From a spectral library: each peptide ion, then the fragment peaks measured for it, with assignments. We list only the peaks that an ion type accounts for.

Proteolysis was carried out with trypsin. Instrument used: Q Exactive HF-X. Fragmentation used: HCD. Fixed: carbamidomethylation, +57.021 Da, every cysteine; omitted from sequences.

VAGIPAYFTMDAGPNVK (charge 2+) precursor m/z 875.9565
[129.104,35] y1-H2O
[136.078,54] Imm-Y
[141.104,114] internal-PA-CO
[143.120,404] a2
[147.115,45] y1
[169.100,243] internal-PA
[171.115,278] b2
[228.138,1000] b3
[242.153,46] internal-AGI
[282.185,40] internal-IPA
[313.228,744] a4
[332.165,177] internal-PAY
[341.223,145] b4
[457.284,95] y4
[479.234,46] internal-PAYF
[514.306,162] y5
[580.281,29] internal-PAYFT
[585.344,206] y6
[696.849,32] y13-H2O++
[705.850,269] y13++
[831.417,115] y8
[932.464,214] y9
[1079.534,219] y10
[1242.601,180] y11
[1313.638,78] y12
[1410.690,898] y13
Assignment confidence: very high

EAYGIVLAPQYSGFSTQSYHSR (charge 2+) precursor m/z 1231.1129
[262.155,77] y2
[334.181,49] internal-YGI
[346.144,58] b3-H2O
[399.217,89] y3
[403.167,98] b4-H2O
[421.178,172] b4
[506.268,148] a5
[516.252,144] b5-H2O
[534.264,266] b5
[615.323,133] b6-H2O
[633.333,290] b6
[649.315,54] y5
[728.409,60] b7-H2O
[746.419,173] b7
[789.464,51] a8
[817.457,170] b8
[822.886,207] y14++
[858.405,96] y15++
[914.948,51] y16++
[964.483,53] y17++
[965.457,75] y8
[1169.550,92] y10
[1256.584,118] y11
[1419.648,66] y12
[1644.763,1000] y14
[1715.802,273] y15
[1828.893,122] y16
[1927.954,52] y17
Assignment confidence: very high

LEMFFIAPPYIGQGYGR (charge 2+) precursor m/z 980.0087
[120.083,84] Imm-F
[136.078,60] Imm-Y
[175.122,32] y1
[186.090,31] internal-GQ
[215.142,36] a2
[243.137,177] b2
[261.162,41] internal-FI
[279.121,54] internal-MF
[295.148,62] internal-FF
[374.180,106] b3
[408.164,33] internal-EMF
[408.234,46] internal-FFI
[426.190,70] internal-MFF
[479.272,30] internal-FFIA
[493.252,41] a4
[521.252,44] b4
[539.275,32] internal-MFFI
[554.292,113] y10++
[555.235,38] internal-EMFF
[637.313,47] y6
[640.326,41] a5
[668.322,66] b5
[1010.520,65] y9
[1090.542,50] y10-NH3
[1107.573,1000] y10
[1178.611,400] y11
[1291.694,154] y12
[1438.762,95] y13
Assignment confidence: very high